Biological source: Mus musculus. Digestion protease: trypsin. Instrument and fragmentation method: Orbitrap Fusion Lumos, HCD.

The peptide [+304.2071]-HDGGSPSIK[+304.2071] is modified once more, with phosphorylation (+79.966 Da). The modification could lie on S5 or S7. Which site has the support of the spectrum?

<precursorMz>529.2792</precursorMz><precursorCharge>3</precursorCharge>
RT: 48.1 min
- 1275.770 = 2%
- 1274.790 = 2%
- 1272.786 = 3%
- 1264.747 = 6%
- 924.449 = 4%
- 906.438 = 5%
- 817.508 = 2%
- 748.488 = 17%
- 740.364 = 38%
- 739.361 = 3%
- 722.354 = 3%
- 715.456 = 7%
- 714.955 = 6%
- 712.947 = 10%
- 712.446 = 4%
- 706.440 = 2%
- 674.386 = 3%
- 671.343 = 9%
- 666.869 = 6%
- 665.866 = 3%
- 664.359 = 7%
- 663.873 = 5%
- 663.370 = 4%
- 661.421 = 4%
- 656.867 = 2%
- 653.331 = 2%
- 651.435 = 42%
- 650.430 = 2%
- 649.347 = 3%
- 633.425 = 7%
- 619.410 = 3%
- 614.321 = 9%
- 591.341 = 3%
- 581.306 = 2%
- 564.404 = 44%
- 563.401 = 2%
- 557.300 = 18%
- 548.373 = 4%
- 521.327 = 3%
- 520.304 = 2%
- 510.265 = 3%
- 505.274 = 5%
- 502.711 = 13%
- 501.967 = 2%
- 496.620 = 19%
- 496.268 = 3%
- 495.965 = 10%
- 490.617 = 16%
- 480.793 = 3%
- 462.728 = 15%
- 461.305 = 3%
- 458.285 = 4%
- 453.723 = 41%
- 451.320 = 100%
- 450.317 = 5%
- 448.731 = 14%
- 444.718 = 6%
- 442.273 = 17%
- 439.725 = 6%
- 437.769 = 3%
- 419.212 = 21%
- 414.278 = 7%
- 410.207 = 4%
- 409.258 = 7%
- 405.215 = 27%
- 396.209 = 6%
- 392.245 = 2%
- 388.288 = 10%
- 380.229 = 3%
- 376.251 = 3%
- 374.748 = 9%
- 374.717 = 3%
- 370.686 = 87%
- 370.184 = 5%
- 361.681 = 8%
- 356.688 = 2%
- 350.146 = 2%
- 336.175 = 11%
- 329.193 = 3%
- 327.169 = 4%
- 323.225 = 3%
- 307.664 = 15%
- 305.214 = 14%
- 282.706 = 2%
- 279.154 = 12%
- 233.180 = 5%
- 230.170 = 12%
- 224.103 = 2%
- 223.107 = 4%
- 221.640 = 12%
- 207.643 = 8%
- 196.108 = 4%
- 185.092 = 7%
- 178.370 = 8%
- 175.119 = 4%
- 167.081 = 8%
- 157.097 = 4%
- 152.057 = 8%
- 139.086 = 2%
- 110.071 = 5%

y4^2 at 374.748, y3 at 651.435 and y4 at 748.488 will fit S5 but will not fit S7. Result: site S5, [+304.2071]-HDGGS[+79.9663]PSIK[+304.2071].

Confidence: 0.99
Labelled peaks: 110.07 [imm(H)] | 157.10 [int(PS-CO)] | 167.08 [int(PS-H2O)] | 185.09 [int(PS)] | 221.64 [b1^2] | 279.15 [b2^2] | 282.71 [y2^2] | 305.21 [tag ion] | 307.66 [b3^2] | 327.17 [b4-H2O^2] | 336.18 [b4^2] | 370.69 [b5-H3PO4^2] | 374.75 [y4^2] | 409.26 [y5-H3PO4^2] | 414.28 [a1] | 419.21 [b6-H3PO4^2] | 437.77 [y6-H3PO4^2] | 442.27 [b1] | 451.32 [y1] | 462.73 [b7-H3PO4^2] | 496.62 [prec-H3PO4^3] | 502.71 [b7-H2O^2] | 557.30 [b2] | 564.40 [y2] | 614.32 [b3] | 633.43 [y3-H2O] | 651.44 [y3] | 653.33 [b4-H2O] | 671.34 [b4] | 740.36 [b5-H3PO4] | 748.49 [y4] | 817.51 [y5-H3PO4] | 924.45 [b7-H3PO4]